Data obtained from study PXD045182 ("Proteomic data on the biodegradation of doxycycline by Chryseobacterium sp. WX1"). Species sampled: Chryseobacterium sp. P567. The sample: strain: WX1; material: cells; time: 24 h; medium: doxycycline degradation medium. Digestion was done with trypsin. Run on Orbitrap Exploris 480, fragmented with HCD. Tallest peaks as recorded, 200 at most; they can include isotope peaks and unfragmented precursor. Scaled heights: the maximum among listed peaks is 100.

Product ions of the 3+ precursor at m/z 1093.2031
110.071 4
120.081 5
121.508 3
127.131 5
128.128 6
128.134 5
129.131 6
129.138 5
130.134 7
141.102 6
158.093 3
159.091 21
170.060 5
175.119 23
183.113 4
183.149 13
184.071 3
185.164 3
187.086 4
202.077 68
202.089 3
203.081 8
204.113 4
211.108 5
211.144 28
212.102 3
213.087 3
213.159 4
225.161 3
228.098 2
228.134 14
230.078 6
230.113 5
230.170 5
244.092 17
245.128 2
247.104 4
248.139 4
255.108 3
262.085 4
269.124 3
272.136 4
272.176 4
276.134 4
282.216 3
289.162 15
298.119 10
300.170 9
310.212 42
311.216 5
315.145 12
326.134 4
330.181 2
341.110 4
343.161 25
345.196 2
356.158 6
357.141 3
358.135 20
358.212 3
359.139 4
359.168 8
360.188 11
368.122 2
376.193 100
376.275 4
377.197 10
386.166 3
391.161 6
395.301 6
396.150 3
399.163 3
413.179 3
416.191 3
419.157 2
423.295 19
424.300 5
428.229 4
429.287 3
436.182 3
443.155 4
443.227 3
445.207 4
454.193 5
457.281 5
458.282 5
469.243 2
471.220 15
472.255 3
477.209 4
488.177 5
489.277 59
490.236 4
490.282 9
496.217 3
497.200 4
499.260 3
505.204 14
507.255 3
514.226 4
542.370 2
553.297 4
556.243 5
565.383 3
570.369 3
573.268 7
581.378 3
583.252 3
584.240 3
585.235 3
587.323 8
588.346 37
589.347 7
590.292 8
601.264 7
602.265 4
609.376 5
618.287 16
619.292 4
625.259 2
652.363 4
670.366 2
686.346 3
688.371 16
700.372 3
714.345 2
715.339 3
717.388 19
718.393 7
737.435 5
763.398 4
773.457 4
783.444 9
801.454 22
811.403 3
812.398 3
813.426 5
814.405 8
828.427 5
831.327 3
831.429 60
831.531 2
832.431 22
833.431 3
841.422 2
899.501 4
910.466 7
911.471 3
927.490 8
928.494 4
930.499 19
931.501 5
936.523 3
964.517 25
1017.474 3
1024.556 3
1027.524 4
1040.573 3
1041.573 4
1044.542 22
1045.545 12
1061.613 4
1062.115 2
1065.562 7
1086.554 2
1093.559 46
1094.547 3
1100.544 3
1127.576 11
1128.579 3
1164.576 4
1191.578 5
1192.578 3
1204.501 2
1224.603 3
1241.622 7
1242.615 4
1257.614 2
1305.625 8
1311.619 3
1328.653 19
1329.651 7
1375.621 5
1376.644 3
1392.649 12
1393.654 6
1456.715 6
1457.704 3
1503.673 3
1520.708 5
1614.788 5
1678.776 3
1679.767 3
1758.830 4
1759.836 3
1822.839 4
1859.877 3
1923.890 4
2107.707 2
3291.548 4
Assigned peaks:
* 175.119 = y1 +R
* 289.162 = y2 +N
* 376.193 = y3 +S
* 489.277 = y4 +I
* 588.346 = y5 +V
* 717.388 = y6 +E
* 831.429 = y7 +N
* 930.499 = y8 +V
* 1044.542 = y9 +N
* 1191.578 = y10 +M(+15.99)
* 1305.625 = y11 +N
* 1392.649 = y12 +S
* 1520.708 = y13 +Q
* 1678.776 = y15 +GT
* 1822.839 = y17 +GS
* 1923.890 = y18 +T
* 228.134 = b2 +LN
* 343.161 = b3 +D
* 471.220 = b4 +Q
* 618.287 = b5 +F
* 715.339 = b6 +P
* 828.427 = b7 +L
* 927.490 = b8 +V
* 1040.573 = b9 +I
* 158.093 = y1-NH3
* 272.136 = y2-NH3
* 359.168 = y3-NH3
* 472.255 = y4-NH3
* 813.426 = y7-H2O
* 814.405 = y7-NH3
* 1027.524 = y9-NH3
* 1127.576 = y10-CH4SO
* 1241.622 = y11-CH4SO
* 1328.653 = y12-CH4SO
* 1375.621 = y12-NH3
* 1456.715 = y13-CH4SO
* 1503.673 = y13-NH3
* 1614.788 = y15-CH4SO
* 1758.830 = y17-CH4SO
* 1859.877 = y18-CH4SO
* 1017.474 = y19-H2O++
* 211.108 = b2-NH3
* 326.134 = b3-NH3
* 454.193 = b4-NH3
* 601.264 = b5-NH3
* 811.403 = b7-NH3
* 910.466 = b8-NH3
* 443.227 = a4
* 590.292 = a5
* 899.501 = a8
* 183.149 = internal PL-CO
* 185.164 = internal LV-CO
* 211.144 = internal PL
* 212.102 = internal QT-H2O
* 213.159 = internal LV
* 230.078 = internal ND
* 230.113 = internal QT
* 244.092 = internal DQ
* 245.128 = internal FP
* 248.139 = internal QF-CO
* 262.085 = internal NM(+15.99)
* 272.176 = internal IW-CO
* 276.134 = internal QF
* 300.170 = internal IW
* 310.212 = internal PLV
* 315.145 = internal WQ
* 358.135 = internal NDQ
* 358.212 = internal FPL
* 391.161 = internal DQF
* 416.191 = internal WQT
* 423.295 = internal PLVI
* 428.229 = internal IWQ
* 457.281 = internal FPLV
* 505.204 = internal NDQF
* 609.376 = internal PLVIW
* 737.435 = internal PLVIWQ
* 120.081 = imm F
* 159.091 = imm W
* 127.131 = reporter
* 128.128 = reporter
* 128.134 = reporter
* 129.131 = reporter
* 129.138 = reporter
* 130.134 = reporter
* 311.216 = internal PLV 13C
* 359.139 = internal NDQ 13C
* 377.197 = y3 13C
* 424.300 = internal PLVI 13C
* 490.282 = y4 13C
* 589.347 = y5 13C
* 602.265 = b5-NH3 13C
* 619.292 = b5 13C
* 718.393 = y6 13C
* 832.431 = y7 13C
* 833.431 = y7 13C2
* 911.471 = b8-NH3 13C
* 928.494 = b8 13C
* 931.501 = y8 13C
* 1041.573 = b9 13C
* 1045.545 = y9 13C
* 1128.579 = y10-CH4SO 13C
* 1192.578 = y10 13C
* 1242.615 = y11-CH4SO 13C
* 1329.651 = y12-CH4SO 13C
* 1393.654 = y12 13C
* 1679.767 = y15 13C
* 1759.836 = y17-CH4SO 13C
ID: LNDQFPLVIWQTGSGTQSNM(+15.99)NVNEVISNR (confident)
Modifications: oxidation on M20
Chemical formula: C140H221N41O48S
Mass error: +1.3 ppm
Share of listed intensity explained: 68%
Protein match: Fumarate hydratase class II (fumC, A0A411DP64)
Location: 85-113
Neutral mass: 3276.587 Da
Residues the ladder does not order: L1-N2, W10-Q11, G13-S14, G15-T16